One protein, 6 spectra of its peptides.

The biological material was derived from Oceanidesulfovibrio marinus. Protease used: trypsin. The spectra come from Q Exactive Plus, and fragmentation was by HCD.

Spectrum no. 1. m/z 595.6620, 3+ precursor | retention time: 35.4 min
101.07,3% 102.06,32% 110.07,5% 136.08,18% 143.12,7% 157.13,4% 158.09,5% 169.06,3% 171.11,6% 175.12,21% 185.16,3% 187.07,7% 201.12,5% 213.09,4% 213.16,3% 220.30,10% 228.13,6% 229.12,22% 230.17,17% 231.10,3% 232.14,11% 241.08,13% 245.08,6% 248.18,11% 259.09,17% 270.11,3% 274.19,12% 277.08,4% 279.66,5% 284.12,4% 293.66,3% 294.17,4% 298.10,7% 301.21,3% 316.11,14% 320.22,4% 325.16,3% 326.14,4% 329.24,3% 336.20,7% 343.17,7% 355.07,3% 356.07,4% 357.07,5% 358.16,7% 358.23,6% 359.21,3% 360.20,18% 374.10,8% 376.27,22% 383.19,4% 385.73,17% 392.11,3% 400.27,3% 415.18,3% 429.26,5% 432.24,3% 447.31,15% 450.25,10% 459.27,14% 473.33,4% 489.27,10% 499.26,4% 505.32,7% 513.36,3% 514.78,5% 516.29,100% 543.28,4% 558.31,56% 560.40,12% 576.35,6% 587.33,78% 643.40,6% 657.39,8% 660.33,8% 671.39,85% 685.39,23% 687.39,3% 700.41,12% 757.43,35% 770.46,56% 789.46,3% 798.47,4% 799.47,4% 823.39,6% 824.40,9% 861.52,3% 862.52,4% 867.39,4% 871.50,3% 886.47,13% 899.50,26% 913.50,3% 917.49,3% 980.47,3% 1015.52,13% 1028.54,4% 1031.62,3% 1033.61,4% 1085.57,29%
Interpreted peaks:
101.07,imm(Q)
102.06,imm(E)
143.12,internal GL-CO
158.09,y1-NH3
169.06,internal EG-H2O
171.11,internal GL
175.12,y1
185.16,internal IV-CO
187.07,internal EG
201.12,internal VE-CO
213.16,internal IV
228.13,internal VQ
229.12,internal VE
230.17,tag ion
231.10,internal EE-CO
232.14,y2
241.08,internal EE-H2O
259.09,internal EE
294.17,y6++
298.10,internal EEG-H2O
316.11,internal EEG
343.17,y3-NH3
358.16,internal VEE
358.23,b1
360.20,y3
415.18,internal VEEG
429.26,b2
459.27,y4
499.26,y5-NH3
516.29,y5
558.31,b3
587.33,y6
643.40,a4
671.39,b4
700.41,y7
757.43,y8
770.46,b5
871.50,a6
886.47,y9
899.50,b6
1015.52,y10
1028.54,b7
1085.57,b8
Proposed peptide: (+229.16)-QAEIVEEGLAGVQGR (0.99)

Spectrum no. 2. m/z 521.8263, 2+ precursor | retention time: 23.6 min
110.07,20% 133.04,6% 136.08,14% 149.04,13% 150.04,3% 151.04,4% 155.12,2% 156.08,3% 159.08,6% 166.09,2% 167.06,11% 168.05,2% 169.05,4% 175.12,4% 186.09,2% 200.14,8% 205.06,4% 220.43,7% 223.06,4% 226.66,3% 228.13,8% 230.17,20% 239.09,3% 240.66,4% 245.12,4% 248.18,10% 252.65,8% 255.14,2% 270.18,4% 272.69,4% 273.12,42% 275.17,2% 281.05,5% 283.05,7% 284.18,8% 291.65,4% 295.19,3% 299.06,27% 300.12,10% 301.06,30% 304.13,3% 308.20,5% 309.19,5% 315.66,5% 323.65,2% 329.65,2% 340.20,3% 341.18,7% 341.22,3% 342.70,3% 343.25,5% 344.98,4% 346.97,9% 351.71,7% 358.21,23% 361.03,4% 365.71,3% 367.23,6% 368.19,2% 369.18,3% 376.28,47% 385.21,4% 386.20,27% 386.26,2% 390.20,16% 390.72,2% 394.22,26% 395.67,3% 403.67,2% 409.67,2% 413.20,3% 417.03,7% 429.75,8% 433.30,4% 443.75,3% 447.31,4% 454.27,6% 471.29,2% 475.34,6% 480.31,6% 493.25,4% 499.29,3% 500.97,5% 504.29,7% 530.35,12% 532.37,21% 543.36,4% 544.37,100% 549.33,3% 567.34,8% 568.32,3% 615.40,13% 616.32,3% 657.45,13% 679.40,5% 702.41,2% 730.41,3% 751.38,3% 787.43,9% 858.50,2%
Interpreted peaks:
159.08,b2
230.17,tag ion
245.12,a3
273.12,b3
341.22,internal NII
358.21,a4
368.19,b4-H2O
369.18,b4-NH3
376.28,y1
386.20,b4
447.31,y2
471.29,a5
499.29,b5
544.37,y3
657.45,y4
Proposed peptide: SANIIPAK(+229.16) (0.99)

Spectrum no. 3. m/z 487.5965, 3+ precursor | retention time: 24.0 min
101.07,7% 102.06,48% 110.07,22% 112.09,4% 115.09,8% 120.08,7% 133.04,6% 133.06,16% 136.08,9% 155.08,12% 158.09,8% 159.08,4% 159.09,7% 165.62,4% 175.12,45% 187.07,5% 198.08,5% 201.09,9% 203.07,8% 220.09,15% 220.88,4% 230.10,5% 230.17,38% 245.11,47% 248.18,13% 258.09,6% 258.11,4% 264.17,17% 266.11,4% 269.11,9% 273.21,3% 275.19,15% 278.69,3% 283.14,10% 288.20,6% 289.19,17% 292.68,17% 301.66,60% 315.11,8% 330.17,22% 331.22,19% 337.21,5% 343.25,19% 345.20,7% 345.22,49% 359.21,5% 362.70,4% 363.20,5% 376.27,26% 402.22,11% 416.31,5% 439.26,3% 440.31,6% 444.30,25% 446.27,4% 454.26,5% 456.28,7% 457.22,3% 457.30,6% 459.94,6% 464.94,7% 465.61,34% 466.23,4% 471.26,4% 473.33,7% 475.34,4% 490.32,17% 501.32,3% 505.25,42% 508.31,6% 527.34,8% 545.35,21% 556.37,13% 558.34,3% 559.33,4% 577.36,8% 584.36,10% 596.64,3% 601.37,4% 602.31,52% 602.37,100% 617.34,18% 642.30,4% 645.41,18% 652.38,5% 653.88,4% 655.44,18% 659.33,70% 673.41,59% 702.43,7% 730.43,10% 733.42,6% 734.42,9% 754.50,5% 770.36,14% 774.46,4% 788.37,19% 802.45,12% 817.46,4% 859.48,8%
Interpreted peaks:
102.06,imm(E)
112.09,imm(R-NH3)
133.04,imm(C(cam))
155.08,internal GP
158.09,y1-NH3
159.08,internal TG
175.12,y1
187.07,internal EG
201.09,internal AE
230.10,internal PC(+57.02)-CO
230.17,tag ion
258.09,internal PC(+57.02)
258.11,internal GAE
288.20,y2
301.66,y5++
315.11,internal GPC(+57.02)
330.17,y6++
331.22,b1
345.22,y3
416.31,a2
444.30,b2
505.25,y4
527.34,b3-H2O
545.35,b3
584.36,b4-H2O
602.31,y5
602.37,b4
642.30,y6-NH3
645.41,a5
659.33,y6
673.41,b5
770.36,y7-H2O
774.46,a6
788.37,y7
802.45,b6
859.48,b7
Proposed peptide: (+229.16)-TLTGAEGPC(+57.02)GIR (0.99)

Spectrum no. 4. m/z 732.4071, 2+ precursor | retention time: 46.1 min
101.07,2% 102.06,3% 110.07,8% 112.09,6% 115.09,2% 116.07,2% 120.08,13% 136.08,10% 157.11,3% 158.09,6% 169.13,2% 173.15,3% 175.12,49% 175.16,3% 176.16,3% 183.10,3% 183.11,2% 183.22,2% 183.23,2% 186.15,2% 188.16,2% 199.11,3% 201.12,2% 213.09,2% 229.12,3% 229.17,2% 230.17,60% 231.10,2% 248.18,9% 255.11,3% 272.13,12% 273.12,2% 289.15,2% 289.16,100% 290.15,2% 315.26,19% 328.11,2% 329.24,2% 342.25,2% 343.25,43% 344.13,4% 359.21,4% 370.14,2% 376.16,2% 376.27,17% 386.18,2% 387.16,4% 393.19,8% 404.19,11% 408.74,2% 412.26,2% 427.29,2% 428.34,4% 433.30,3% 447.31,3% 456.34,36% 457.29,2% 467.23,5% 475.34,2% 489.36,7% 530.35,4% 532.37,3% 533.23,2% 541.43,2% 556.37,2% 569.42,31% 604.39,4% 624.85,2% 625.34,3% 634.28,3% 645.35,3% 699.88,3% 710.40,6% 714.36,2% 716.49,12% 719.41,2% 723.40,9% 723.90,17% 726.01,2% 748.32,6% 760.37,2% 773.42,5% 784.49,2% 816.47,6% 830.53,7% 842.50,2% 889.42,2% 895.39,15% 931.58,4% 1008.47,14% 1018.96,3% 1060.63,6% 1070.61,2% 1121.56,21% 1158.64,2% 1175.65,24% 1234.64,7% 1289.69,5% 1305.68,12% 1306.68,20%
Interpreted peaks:
102.06,imm(E)
112.09,imm(R-NH3)
120.08,imm(F)
157.11,y1-H2O
158.09,y1-NH3
175.12,y1
213.09,internal TE-H2O
230.17,tag ion
231.10,internal TE
272.13,y2-NH3
289.16,y2
315.26,a1
343.25,b1
386.18,y3-H2O
387.16,y3-NH3
404.19,y3
428.34,a2
456.34,b2
533.23,y4
541.43,a3
569.42,b3
634.28,y5
716.49,b4
723.40,precursor-H2O++
723.90,precursor-NH3++
748.32,y6
830.53,b5
895.39,y7
931.58,b6
1008.47,y8
1060.63,b7
1121.56,y9
1175.65,b8
1289.69,b9
Proposed peptide: (+229.16)-LLIFNTEN(+0.98)NR (0.85); (+229.16)-LLIFNTENN(+0.98)R (0.10)
The fragments leave the site open.

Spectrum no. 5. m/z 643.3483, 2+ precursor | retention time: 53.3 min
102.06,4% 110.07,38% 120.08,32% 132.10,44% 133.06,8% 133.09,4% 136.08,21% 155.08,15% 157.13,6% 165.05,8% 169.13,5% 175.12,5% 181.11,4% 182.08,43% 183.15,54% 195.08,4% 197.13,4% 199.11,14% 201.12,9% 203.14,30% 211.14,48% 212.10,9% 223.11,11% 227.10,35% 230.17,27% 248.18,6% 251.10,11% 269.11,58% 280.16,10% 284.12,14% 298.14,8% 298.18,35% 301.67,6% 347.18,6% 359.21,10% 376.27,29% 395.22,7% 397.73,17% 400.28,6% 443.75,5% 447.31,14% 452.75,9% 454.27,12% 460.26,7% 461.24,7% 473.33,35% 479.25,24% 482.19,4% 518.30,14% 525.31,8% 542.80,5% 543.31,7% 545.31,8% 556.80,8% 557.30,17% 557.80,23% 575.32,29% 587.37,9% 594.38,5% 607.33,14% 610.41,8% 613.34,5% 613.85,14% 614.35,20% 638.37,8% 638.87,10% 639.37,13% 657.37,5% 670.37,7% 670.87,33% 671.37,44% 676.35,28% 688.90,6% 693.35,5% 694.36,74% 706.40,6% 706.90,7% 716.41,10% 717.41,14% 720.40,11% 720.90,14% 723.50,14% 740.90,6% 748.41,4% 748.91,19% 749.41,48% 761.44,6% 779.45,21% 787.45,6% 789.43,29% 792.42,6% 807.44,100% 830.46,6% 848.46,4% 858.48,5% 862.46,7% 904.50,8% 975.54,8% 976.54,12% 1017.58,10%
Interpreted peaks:
102.06,imm(E)
120.08,imm(F)
136.08,imm(Y)
182.08,y1
230.17,tag ion
251.10,y2-H2O
269.11,y2
280.16,internal SLP-H2O
298.18,internal SLP
359.21,b1
460.26,b2
461.24,y4-H2O
479.25,y4
607.33,b3
676.35,b4-H2O
694.36,b4
779.45,a5
789.43,b5-H2O
807.44,b5
904.50,b6
1017.58,b7
Proposed peptide: (+229.16)-ETFSLPLSY (0.99)

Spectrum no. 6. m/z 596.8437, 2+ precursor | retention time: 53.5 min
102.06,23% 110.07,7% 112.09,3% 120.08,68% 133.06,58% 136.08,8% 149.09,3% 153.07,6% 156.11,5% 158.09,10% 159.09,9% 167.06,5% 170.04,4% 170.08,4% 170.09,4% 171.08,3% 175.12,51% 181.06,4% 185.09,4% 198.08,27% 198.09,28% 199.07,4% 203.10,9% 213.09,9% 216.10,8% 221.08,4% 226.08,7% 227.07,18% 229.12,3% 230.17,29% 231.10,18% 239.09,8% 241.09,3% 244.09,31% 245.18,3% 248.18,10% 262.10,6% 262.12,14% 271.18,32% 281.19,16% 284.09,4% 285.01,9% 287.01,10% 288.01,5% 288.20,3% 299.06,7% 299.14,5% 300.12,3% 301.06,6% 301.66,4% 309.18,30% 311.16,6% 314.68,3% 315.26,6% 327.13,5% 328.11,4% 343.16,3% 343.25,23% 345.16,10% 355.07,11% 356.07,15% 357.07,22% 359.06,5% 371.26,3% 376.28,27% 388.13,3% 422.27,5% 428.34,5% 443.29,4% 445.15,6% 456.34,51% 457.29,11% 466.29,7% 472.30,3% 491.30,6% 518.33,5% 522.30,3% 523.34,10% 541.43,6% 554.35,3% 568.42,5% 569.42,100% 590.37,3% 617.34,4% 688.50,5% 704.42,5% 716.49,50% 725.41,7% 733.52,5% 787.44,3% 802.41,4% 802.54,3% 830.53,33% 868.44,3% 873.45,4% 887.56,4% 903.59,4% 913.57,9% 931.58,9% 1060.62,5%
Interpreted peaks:
102.06,imm(E)
120.08,imm(F)
133.06,y1
230.17,tag ion
244.09,y2-H2O
262.10,y2
315.26,a1
343.25,b1
428.34,a2
456.34,b2
541.43,a3
569.42,b3
688.50,a4
716.49,b4
802.54,a5
830.53,b5
903.59,a6
913.57,b6-H2O
931.58,b6
1060.62,b7
Proposed peptide: (+229.16)-LLIFNTEN (0.99)

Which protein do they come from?
Beta sliding clamp (DQK91_03980, A0A6P1ZNG6).

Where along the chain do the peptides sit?
SANIIPAK (17-24), QAEIVEEGLAGVQGR (58-72), ETFSLPLSY (238-246), LLIFNTEN (281-288), LLIFNTENNR (281-290), TLTGAEGPCGIR (350-361).

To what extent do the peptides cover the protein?
That is 54 of 388 residues, so 14%.